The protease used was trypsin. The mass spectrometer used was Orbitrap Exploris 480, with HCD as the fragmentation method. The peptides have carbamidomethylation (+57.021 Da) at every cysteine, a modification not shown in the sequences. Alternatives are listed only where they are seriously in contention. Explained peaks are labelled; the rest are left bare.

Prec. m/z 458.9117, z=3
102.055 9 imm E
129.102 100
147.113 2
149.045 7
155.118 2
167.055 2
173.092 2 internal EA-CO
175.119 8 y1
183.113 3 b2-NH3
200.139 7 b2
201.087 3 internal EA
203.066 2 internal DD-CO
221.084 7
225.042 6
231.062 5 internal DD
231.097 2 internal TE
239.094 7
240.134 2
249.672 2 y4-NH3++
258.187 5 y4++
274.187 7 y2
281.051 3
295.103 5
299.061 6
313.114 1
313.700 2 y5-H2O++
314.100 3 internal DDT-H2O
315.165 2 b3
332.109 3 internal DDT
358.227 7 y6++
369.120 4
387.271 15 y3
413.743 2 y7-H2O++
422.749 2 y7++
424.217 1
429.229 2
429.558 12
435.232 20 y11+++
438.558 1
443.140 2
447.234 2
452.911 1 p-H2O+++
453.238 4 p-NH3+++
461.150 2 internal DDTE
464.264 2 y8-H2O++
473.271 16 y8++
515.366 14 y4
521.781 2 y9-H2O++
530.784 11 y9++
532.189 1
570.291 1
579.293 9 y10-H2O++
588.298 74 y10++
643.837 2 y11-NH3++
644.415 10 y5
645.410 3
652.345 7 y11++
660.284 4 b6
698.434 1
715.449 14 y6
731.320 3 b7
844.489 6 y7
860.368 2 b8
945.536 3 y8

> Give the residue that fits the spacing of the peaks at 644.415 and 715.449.
The gap amounts to 71.034; the matching residue is alanine (A) at residue mass 71.037.

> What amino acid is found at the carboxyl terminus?
Residue: arginine (R).

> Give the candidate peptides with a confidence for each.
AKDDTEAEKLVR (99%)